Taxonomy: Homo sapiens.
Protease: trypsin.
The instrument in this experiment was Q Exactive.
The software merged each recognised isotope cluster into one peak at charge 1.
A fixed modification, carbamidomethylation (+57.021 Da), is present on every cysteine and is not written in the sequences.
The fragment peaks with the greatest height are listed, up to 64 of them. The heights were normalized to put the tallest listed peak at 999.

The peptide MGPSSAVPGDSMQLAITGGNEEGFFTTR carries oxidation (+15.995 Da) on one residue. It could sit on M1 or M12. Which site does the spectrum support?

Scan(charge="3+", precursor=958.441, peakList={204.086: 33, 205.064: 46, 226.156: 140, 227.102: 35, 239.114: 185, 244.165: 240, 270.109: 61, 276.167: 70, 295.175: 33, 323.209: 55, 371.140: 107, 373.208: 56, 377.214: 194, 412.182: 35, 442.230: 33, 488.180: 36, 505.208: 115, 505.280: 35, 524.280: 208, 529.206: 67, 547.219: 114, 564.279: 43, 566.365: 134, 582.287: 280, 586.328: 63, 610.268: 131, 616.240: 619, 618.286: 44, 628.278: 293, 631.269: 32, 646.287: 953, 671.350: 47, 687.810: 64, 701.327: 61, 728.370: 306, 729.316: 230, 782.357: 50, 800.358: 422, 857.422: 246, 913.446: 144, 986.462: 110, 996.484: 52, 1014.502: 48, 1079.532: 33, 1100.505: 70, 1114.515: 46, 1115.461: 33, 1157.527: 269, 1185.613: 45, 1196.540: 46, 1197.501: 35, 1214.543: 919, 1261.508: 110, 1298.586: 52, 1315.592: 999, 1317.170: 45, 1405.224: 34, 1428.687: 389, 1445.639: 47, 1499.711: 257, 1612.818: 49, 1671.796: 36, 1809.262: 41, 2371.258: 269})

Fits M1, not M12: b6 at 547.219, b7 at 646.287 and b9 at 800.358. The modified residue is M1: M[Oxidation]GPSSAVPGDSMQLAITGGNEEGFFTTR.

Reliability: firm
Annotated peaks: b2 (205.064) | int PGD (270.109) | y2 (276.167) | b4-H2O (371.140) | y3 (377.214) | b5-CH4SO (412.182) | int PSSAV (442.230) | int PGDSM (488.180) | y4 (524.280) | b6-H2O (529.206) | b6 (547.219) | b7-CH4SO (582.287) | int PGDSMQ (616.240) | b7-H2O (628.278) | b7 (646.287) | y5 (671.350) | y6 (728.370) | b9-H2O (782.357) | b9 (800.358) | y7 (857.422) | y8 (986.462) | y9 (1100.505) | y21++ (1114.515) | b12-H2O (1115.461) | y10 (1157.527) | y11-H2O (1196.540) | y11-NH3 (1197.501) | y11 (1214.543) | b13 (1261.508) | y12-NH3 (1298.586) | y12 (1315.592) | y13 (1428.687) | b15 (1445.639) | y14 (1499.711) | y15 (1612.818)